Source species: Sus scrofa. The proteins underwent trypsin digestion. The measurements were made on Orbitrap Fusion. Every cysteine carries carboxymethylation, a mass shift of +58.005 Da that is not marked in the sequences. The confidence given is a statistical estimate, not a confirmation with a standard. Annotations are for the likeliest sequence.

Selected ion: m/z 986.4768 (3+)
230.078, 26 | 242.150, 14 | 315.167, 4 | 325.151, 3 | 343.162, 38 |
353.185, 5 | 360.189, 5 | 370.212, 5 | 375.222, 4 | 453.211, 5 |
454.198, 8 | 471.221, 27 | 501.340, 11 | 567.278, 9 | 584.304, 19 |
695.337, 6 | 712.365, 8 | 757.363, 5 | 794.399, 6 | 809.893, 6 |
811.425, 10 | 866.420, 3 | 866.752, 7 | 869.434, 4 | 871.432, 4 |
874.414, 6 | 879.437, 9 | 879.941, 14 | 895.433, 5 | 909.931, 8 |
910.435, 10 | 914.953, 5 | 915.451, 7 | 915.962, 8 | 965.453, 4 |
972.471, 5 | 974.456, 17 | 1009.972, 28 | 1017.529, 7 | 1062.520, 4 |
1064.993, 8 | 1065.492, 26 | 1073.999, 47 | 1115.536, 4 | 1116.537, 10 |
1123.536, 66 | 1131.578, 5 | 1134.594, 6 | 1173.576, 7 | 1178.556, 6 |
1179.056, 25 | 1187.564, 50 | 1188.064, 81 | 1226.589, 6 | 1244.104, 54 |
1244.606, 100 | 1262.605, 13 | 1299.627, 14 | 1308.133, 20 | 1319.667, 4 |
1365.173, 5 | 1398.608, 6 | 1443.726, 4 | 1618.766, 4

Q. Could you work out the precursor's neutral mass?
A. 2956.409 Da, found by subtracting 1.00728 from the m/z and multiplying the difference by 3.

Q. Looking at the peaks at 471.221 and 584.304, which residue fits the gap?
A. Gap 113.083: leucine or isoleucine (L/I), residue mass 113.084.

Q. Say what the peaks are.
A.
230.078	b2
242.150	int(LQ)
315.167	a3
325.151	b3-18
343.162	b3
370.212	int(QLQ)
453.211	b4-18
454.198	b4-17
471.221	b4
501.340	y4
567.278	b5-17
584.304	b5
695.337	b6-17
712.365	b6
794.399	b7-17
809.893	y14(2+)
811.425	b7
874.414	y15(2+)
909.931	y16(2+)
910.435	y16(2+) 13C
965.453	y17-18(2+)
974.456	y17(2+)
1009.972	y18(2+)
1062.520	y8
1064.993	y19-18(2+)
1065.492	y19-17(2+)
1073.999	y19(2+)
1123.536	y20(2+)
1178.556	y21-18(2+)
1179.056	y21-17(2+)
1187.564	y21(2+)
1188.064	y21(2+) 13C
1244.104	y22(2+)
1244.606	y10-18
1262.605	y10
1299.627	y23-17(2+)
1308.133	y23(2+)
1618.766	y14

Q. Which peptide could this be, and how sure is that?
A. NDLQLQVQAEAEGLADAEERCDQLIK, 99%

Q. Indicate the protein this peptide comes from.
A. Myosin-2 (MYH2, Q9TV63), residues 889 to 914; number of other genes with the same peptide: 2.

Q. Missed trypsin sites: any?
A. The sequence shows 1: after R20.

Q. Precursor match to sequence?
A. The computed m/z is 986.4767; the error is therefore +0.1 ppm.